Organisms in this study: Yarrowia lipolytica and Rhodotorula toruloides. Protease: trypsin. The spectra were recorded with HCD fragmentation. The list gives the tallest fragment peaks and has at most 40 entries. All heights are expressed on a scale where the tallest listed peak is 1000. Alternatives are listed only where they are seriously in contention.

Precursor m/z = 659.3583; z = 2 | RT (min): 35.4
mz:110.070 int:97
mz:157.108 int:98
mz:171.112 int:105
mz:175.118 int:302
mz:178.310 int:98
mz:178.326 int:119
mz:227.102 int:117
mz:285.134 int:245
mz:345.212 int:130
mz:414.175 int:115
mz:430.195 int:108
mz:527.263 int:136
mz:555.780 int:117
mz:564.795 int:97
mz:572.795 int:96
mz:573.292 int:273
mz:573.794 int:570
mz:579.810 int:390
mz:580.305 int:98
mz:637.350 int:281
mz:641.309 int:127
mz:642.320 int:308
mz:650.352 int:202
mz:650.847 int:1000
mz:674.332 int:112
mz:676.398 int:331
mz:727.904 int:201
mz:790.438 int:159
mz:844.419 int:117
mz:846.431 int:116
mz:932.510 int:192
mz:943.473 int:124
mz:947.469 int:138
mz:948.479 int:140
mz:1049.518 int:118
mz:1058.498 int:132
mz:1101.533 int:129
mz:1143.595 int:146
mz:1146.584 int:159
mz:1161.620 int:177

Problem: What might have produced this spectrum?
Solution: RQLEDTTVSLR
Conf.: 0.99

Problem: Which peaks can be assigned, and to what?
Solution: y1 +R = 175.118; y6 = 676.398; y10 = 1161.620; b5 = 642.320; b7 +TT = 844.419; b8 +V = 943.473; b10 +SL = 1143.595; y1-H2O = 157.108; y10-NH3++ = 572.795; prec-H2O++ = 650.352; prec-NH3++ = 650.847